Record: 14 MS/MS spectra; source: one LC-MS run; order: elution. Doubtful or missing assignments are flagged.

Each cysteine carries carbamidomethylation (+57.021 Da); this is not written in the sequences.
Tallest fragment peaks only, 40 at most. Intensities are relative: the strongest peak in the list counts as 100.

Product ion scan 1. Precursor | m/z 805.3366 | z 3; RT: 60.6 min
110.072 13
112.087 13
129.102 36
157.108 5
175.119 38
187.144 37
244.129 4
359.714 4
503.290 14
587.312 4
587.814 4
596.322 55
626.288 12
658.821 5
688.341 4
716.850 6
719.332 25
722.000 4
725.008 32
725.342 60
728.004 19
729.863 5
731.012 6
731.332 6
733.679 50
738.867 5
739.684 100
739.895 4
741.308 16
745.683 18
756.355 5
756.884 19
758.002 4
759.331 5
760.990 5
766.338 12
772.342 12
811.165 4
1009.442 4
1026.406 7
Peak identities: imm H at 110.072; imm R-NH3 at 112.087; y1-H2O at 157.108; y1 at 175.119; y5^2 at 359.714; y8^2 at 503.290; y10-H2O^2 at 587.312; y10-NH3^2 at 587.814; y10^2 at 596.322; b5-H3PO4 at 626.288; y12-H3PO4^2 at 688.341; y13-H3PO4^2 at 738.867; b6-H3PO4 at 741.308; prec-H3PO4^3 at 772.342
Candidate sequences:
1. REEQT(+79.97)DTS(+79.97)DGESVTHHIRR via the M+1 peak, 50%
2. REEQT(+79.97)DT(+79.97)SDGESVTHHIRR via the M+1 peak, 25%
3. REEQTDT(+79.97)S(+79.97)DGESVTHHIRR via the M+1 peak, 15%
The fragments leave the site open.
Taxon: Homo sapiens
Neutral mass: 2412.988 Da (M+1 peak)

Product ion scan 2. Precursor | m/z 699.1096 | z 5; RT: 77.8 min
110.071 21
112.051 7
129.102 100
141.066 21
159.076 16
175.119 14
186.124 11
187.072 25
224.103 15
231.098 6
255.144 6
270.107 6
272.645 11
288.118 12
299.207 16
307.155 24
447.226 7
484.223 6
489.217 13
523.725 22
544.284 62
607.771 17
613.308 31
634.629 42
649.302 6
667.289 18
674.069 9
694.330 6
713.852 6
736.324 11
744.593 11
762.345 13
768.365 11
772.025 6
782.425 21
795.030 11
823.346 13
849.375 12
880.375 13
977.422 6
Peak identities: imm H at 110.071; a2 at 159.076; y1 at 175.119; b2 at 187.072; b3-H2O at 270.107; y6^2 at 272.645; b3 at 288.118; y7-H3PO4^2 at 307.155; y5 at 447.226; y6 at 544.284; y7-H3PO4 at 613.308; y16^2 at 762.345
Candidate sequences:
1. ADTEGKS(+79.97)PSHSSSNRPFTPPTSTGGSKS(+79.97)PGSAGR via the M+2 peak, 30%
2. ADTEGKSPSHSSSNRPFT(+79.97)PPTSTGGSKS(+79.97)PGSAGR via the M+2 peak, 10%
3. ADTEGKSPS(+79.97)HSSSNRPFTPPTSTGGSKS(+79.97)PGSAGR via the M+2 peak, 5%
The fragments leave the site open.
Neutral mass: 3490.512 Da (M+2 peak)

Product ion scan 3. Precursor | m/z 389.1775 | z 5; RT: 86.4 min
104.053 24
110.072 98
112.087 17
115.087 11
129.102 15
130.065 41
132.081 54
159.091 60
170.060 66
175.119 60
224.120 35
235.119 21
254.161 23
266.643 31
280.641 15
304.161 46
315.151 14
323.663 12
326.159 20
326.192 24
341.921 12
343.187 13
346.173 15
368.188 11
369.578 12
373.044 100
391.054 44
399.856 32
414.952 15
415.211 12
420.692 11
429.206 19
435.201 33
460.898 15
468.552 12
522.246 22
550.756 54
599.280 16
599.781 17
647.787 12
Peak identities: imm M at 104.053; imm H at 110.072; imm R-NH3 at 112.087; imm W at 159.091; y1 at 175.119; int. PH at 235.119; int. RP at 254.161; b4-NH3^2 at 280.641; y2 at 304.161; b5-H3PO4^2 at 323.663; b2-NH3 at 326.159; b2 at 343.187; y9^3 at 399.856; y6-NH3^2 at 420.692; y6^2 at 429.206; y3 at 435.201; y7^2 at 522.246; y8^2 at 550.756; y9^2 at 599.280; y9^2 M+1 at 599.781
Candidate sequences:
1. WRPHS(+79.97)PGWREHMER via the M+1 peak, 99%
Matched intensity: 53%
Taxon: Homo sapiens
Neutral mass: 1940.851 Da (M+1 peak)

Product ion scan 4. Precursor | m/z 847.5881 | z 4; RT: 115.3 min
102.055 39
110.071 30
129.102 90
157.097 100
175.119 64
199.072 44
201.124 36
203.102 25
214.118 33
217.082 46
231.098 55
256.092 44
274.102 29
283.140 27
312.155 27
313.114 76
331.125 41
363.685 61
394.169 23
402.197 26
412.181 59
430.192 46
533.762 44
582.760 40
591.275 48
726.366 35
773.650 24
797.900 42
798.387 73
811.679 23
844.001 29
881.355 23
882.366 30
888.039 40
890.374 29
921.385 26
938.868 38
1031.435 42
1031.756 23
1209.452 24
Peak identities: imm E at 102.055; imm H at 110.071; a2 at 129.102; b2 at 157.097; y1 at 175.119; int. SE-H2O at 199.072; int. VT at 201.124; int. TE-CO at 203.102; b3 at 214.118; int. SE at 217.082; int. TE at 231.098; int. GSE-H2O at 256.092; int. GSE at 274.102; b4-H2O at 283.140; int. GGSE at 331.125; y5^2 at 363.685; a5 at 402.197; b5-H2O at 412.181; b5 at 430.192; y8-H3PO4^2 at 533.762; y9-H3PO4^2 at 591.275; y5 at 726.366; y14-H3PO4^2 at 938.868
Candidate sequences:
1. VGGSEVTELSGSGHDSSY(+79.97)YDDRS(+79.97)DHERER via the M+1 peak, 20%
2. VGGSEVTELSGSGHDSS(+79.97)YYDDRS(+79.97)DHERER via the M+1 peak, 20%
3. VGGSEVTELSGSGHDS(+79.97)SYYDDRS(+79.97)DHERER via the M+1 peak, 20%
4. VGGSEVTELSGSGHDSSYY(+79.97)DDRS(+79.97)DHERER via the M+1 peak, 10%
The fragments leave the site open.
Neutral mass: 3386.323 Da (M+1 peak)

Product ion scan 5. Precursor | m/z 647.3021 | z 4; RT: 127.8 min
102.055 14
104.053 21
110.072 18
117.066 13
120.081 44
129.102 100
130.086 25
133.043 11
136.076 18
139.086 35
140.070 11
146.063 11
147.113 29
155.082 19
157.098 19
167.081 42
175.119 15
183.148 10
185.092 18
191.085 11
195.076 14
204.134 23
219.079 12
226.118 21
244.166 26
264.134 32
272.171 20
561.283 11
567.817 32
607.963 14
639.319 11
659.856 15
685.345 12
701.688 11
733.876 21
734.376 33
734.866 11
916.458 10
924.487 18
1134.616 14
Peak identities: imm E at 102.055; imm M at 104.053; imm H at 110.072; y1-H2O at 129.102; y1-NH3 at 130.086; imm C(cam) at 133.043; y1 at 147.113; a2 at 191.085; b2 at 219.079; y10^2 at 567.817; y12^2 at 659.856; y8 at 924.487; y10 at 1134.616
Candidate sequences:
1. MSSPPSS(+79.97)PQKCPSPINEHNGLIK via the M+1 peak, 25%
2. MSS(+79.97)PPSSPQKCPSPINEHNGLIK via the M+1 peak, 20%
3. MSSPPS(+79.97)SPQKCPSPINEHNGLIK via the M+1 peak, 5%
The fragments leave the site open.
Neutral mass: 2585.179 Da (M+1 peak)

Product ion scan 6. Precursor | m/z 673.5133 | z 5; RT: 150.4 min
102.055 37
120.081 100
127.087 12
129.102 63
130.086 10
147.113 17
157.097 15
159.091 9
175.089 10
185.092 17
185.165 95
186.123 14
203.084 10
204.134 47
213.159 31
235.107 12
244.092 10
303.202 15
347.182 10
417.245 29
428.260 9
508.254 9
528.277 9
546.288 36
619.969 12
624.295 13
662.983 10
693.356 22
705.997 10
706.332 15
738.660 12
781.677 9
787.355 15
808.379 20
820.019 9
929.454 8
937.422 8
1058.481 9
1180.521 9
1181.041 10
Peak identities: imm E at 102.055; imm F at 120.081; y1-H2O at 129.102; y1-NH3 at 130.086; y1 at 147.113; int. VG at 157.097; a2 at 185.165; y2-H2O at 186.123; y2 at 204.134; b2 at 213.159; int. EN at 244.092; y3 at 303.202; y6^2 at 347.182; y4 at 417.245; y5-H2O at 528.277; y5 at 546.288; y6 at 693.356; y7 at 808.379; y8 at 937.422
Candidate sequences:
1. VLPS(+79.97)EQESTKKPYRIESDEEEDFENVGK via the M+1 peak, 25%
2. VLPSEQESTKKPYRIES(+79.97)DEEEDFENVGK via the M+1 peak, 25%
3. VLPSEQES(+79.97)TKKPYRIESDEEEDFENVGK via the M+1 peak, 25%
4. VLPSEQEST(+79.97)KKPYRIESDEEEDFENVGK via the M+1 peak, 10%
The fragments leave the site open.
Taxon: Homo sapiens
Neutral mass: 3362.530 Da (M+1 peak)

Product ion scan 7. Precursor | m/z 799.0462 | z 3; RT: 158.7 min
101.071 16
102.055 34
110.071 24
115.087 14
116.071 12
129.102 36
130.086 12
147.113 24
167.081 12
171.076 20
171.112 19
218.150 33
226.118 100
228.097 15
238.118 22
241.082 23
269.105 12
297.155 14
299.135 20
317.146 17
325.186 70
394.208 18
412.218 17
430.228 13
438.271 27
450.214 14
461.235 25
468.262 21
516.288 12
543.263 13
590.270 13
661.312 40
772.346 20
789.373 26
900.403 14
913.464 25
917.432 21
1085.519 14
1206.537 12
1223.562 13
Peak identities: imm Q at 101.071; imm E at 102.055; y1-H2O at 129.102; y1-NH3 at 130.086; y1 at 147.113; b2 at 171.112; y2 at 218.150; int. APQ at 297.155; int. GSTA at 317.146; int. PQV at 325.186; b5-H2O at 412.218; b5 at 430.228; int. PQVL at 438.271; y8-H2O^2 at 450.214; y4 at 461.235; y10^2 at 543.263; y6 at 661.312; y7-NH3 at 772.346; y7 at 789.373; y8-NH3 at 900.403; y8 at 917.432; y10 at 1085.519
Candidate sequences:
1. LGSTAPQVLSTSS(+79.97)PAQQAENEAK via the M+1 peak, 45%
2. LGSTAPQVLS(+79.97)TSSPAQQAENEAK via the M+1 peak, 15%
3. LGSTAPQVLSTS(+79.97)SPAQQAENEAK via the M+1 peak, 15%
4. LGSTAPQVLST(+79.97)SSPAQQAENEAK via the M+1 peak, 10%
The fragments leave the site open.
Taxon: Homo sapiens
Neutral mass: 2394.117 Da (M+1 peak)

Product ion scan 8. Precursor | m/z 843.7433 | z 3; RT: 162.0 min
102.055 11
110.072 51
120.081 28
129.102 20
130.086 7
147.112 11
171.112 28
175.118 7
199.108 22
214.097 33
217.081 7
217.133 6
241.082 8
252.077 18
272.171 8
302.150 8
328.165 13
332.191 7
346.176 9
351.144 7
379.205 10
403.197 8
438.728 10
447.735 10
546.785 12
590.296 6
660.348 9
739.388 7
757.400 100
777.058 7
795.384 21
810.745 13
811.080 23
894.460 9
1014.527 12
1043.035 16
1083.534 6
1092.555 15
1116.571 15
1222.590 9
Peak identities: imm H at 110.072; imm F at 120.081; a2 at 171.112; y1 at 175.118; b2 at 199.108; y2 at 272.171; int. PFG at 302.150; b3-H2O at 328.165; b3 at 346.176; y7^2 at 379.205; b4 at 403.197; y8-H2O^2 at 438.728; y8^2 at 447.735; y10^2 at 546.785; y11^2 at 590.296; y6 at 660.348; y7-H2O at 739.388; y7 at 757.400; prec-H3PO4^3 at 810.745; prec-H3PO4^3 M+1 at 811.080; y8 at 894.460; y20-H3PO4^2 at 1014.527; y21-H3PO4^2 at 1043.035; y10 at 1092.555; y22-H3PO4^2 at 1116.571
Candidate sequences:
1. TPFGPLSSRS(+79.97)APASPTHPGLMSPR via the M+1 peak, 30%
2. TPFGPLSSRSAPAS(+79.97)PTHPGLMSPR via the M+1 peak, 25%
3. TPFGPLSS(+79.97)RSAPASPTHPGLMSPR via the M+1 peak, 20%
4. TPFGPLS(+79.97)SRSAPASPTHPGLMSPR via the M+1 peak, 15%
The fragments leave the site open.
Taxon: Homo sapiens
Neutral mass: 2528.208 Da (M+1 peak)

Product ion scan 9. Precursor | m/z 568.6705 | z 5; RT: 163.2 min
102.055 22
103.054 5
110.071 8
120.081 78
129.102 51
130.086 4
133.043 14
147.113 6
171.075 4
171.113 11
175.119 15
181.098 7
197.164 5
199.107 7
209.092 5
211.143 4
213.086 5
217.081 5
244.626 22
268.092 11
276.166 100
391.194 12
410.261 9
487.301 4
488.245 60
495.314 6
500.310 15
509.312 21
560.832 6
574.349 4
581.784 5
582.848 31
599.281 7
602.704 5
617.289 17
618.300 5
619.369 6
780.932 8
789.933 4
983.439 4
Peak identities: imm E at 102.055; imm F at 120.081; imm C(cam) at 133.043; int. LG at 171.113; y1 at 175.119; int. PT-H2O at 181.098; int. PT at 199.107; int. PL at 211.143; int. PD at 213.086; int. SE at 217.081; y4^2 at 244.626; y2 at 276.166; y3 at 391.194; b8^2 at 410.261; y4 at 488.245; b10-H2O^2 at 500.310; b10^2 at 509.312; b11^2 at 582.848; y5-H2O at 599.281; y5 at 617.289; b15-H2O^2 at 780.932; b15^2 at 789.933
Candidate sequences:
1. KLGPGRPLPTFPTSECTS(+79.97)DVEPDTR via the M+2 peak, 55%
2. KLGPGRPLPTFPTSECT(+79.97)SDVEPDTR via the M+2 peak, 15%
3. KLGPGRPLPTFPTS(+79.97)ECTSDVEPDTR via the M+2 peak, 10%
4. KLGPGRPLPTFPT(+79.97)SECTSDVEPDTR via the M+2 peak, 5%
The fragments leave the site open.
Taxon: Homo sapiens
Neutral mass: 2838.316 Da (M+2 peak)

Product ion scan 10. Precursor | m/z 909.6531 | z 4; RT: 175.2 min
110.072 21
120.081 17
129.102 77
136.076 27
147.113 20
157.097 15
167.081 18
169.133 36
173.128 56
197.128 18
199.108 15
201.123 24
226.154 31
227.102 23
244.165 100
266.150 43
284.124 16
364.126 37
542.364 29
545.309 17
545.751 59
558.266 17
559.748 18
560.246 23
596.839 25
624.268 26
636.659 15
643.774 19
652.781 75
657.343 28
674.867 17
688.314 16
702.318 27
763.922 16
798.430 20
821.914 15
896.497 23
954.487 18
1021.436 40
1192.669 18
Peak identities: imm H at 110.072; y1-H2O at 129.102; imm Y at 136.076; y1 at 147.113; int. GV at 157.097; int. PV-CO at 169.133; a2 at 173.128; int. PV at 197.128; int. PE-CO at 199.108; b2 at 201.123; y2-H2O at 226.154; int. PE at 227.102; y2 at 244.165; int. PEG at 284.124; int. PVS(+79.97) at 364.126; y5 at 542.364; b5 at 558.266; b11-H3PO4^2 at 559.748; int. PVS(+79.97)PV at 560.246; y11^2 at 596.839; b12-H3PO4^2 at 624.268; b13-H3PO4^2 at 652.781; y13-H3PO4^2 at 674.867; b7 at 702.318; y15^2 at 821.914; y18-H3PO4^2 at 954.487; b10-H3PO4 at 1021.436; y11 at 1192.669
Candidate sequences:
1. SLGYHGSSYS(+79.97)PEGVEPVS(+79.97)PVS(+79.97)SPSLTHDKGLPK, 90%
Error: +4.4 ppm
Matched intensity: 75%
Taxon: Homo sapiens
Neutral mass: 3634.583 Da

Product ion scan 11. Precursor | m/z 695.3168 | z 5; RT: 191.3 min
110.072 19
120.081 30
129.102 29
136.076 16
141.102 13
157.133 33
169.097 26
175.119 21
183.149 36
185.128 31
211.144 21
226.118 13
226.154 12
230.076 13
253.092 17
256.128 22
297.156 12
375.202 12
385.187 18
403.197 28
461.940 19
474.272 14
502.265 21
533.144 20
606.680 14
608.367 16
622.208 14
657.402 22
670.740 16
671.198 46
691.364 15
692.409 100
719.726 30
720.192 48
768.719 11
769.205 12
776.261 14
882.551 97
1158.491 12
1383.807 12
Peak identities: imm H at 110.072; imm F at 120.081; int. PA-CO at 141.102; int. PA at 169.097; y1 at 175.119; int. PL-CO at 183.149; int. PL at 211.144; int. PK at 226.154; b2 at 253.092; int. PAS at 256.128; int. PASF at 403.197; y13^3 at 461.940; int. PASFV at 502.265; b10-H3PO4^2 at 533.144; b11-H3PO4^2 at 606.680; y11^2 at 608.367; y6 at 657.402; b12-H3PO4^2 at 671.198; y13^2 at 692.409; b13-H3PO4^2 at 719.726; b12^2 at 720.192; b13^2 at 768.719; b14-H3PO4^2 at 776.261; y8 at 882.551; y13 at 1383.807
Candidate sequences:
1. HDS(+79.97)SGS(+79.97)GHS(+79.97)AFEPLVANGVPASFVPKPGSLKR, 25%
2. HDS(+79.97)S(+79.97)GSGHS(+79.97)AFEPLVANGVPASFVPKPGSLKR, 25%
3. HDSS(+79.97)GS(+79.97)GHS(+79.97)AFEPLVANGVPASFVPKPGSLKR, 20%
4. HDS(+79.97)S(+79.97)GS(+79.97)GHSAFEPLVANGVPASFVPKPGSLKR, 20%
The fragments leave the site open.
Taxon: Homo sapiens
Neutral mass: 3471.548 Da

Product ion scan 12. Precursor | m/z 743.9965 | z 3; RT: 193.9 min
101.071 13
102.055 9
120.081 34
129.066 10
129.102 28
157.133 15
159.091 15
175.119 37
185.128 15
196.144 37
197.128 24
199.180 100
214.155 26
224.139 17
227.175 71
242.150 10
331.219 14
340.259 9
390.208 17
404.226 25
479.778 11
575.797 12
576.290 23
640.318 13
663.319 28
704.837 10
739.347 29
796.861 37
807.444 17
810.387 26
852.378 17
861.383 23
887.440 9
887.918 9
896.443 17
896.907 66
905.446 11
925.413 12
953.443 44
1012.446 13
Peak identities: a1 at 101.071; imm F at 120.081; imm W at 159.091; y1 at 175.119; a2 at 214.155; b2-H2O at 224.139; b2 at 242.150; y3 at 390.208; y4 at 576.290; y5 at 663.319; y6 at 810.387; y7 at 925.413; y8 at 1012.446
Candidate sequences:
1. QLALTRSS(+79.97)S(+79.97)LSDFSWSQR via the M+1 peak, 20%
2. QLALT(+79.97)RSSS(+79.97)LSDFSWSQR via the M+1 peak, 15%
3. QLALTRS(+79.97)SS(+79.97)LSDFSWSQR via the M+1 peak, 15%
4. QLALT(+79.97)RSS(+79.97)SLSDFSWSQR via the M+1 peak, 10%
The fragments leave the site open.
Neutral mass: 2228.968 Da (M+1 peak)

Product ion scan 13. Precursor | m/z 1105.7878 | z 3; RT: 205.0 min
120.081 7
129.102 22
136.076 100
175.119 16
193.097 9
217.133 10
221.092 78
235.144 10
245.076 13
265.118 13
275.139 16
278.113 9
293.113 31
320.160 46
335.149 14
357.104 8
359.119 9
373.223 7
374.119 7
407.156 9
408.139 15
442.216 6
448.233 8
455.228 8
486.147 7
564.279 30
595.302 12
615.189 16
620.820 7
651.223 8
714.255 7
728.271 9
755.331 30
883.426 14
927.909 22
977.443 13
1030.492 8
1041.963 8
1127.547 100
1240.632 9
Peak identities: imm F at 120.081; imm Y at 136.076; y1 at 175.119; a2 at 193.097; b2 at 221.092; int. ED at 245.076; int. YE-CO at 265.118; int. NY at 278.113; int. YE at 293.113; b3 at 320.160; y2 at 335.149; int. DEN at 359.119; int. PFK at 373.223; int. EDE at 374.119; int. ENY at 407.156; int. YED at 408.139; y6^2 at 442.216; y3 at 448.233; y8^2 at 564.279; y4 at 595.302; y9^2 at 620.820; y5 at 755.331; y6 at 883.426; y15-H3PO4^2 at 927.909; y16-H3PO4^2 at 977.443; y7 at 1030.492; y17-H3PO4^2 at 1041.963; y8 at 1127.547; y9 at 1240.632
Candidate sequences:
1. YGVYEDENYEVGS(+79.97)DDEEIPFKCFICR via the M+2 peak, 95%
Matched intensity: 84%
Taxon: Homo sapiens
Neutral mass: 3314.342 Da (M+2 peak)

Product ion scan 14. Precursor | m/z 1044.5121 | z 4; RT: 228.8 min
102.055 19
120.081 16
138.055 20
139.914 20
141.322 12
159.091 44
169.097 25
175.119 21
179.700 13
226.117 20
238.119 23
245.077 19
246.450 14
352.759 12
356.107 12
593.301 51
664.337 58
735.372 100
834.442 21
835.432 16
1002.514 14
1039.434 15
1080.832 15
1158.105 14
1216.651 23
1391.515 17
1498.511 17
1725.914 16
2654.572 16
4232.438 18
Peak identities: imm E at 102.055; imm W at 159.091; int. PA at 169.097; y1 at 175.119; y5 at 593.301; y6 at 664.337; y7 at 735.372; y8 at 834.442; y24-H3PO4^2 at 1216.651
Candidate sequences:
1. LPEEWSQWLGGSSWPGYVRPLPPAAIES(+79.97)PAVAAPAYSR via the M+2 peak, 60%
Neutral mass: 4174.019 Da (M+2 peak)

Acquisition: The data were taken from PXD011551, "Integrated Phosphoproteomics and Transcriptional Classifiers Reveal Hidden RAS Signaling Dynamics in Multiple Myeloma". Sample from Homo sapiens. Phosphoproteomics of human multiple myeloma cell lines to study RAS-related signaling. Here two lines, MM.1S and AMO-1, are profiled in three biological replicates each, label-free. Protease: trypsin. Precursors were fragmented using HCD; instrument: Q Exactive Plus.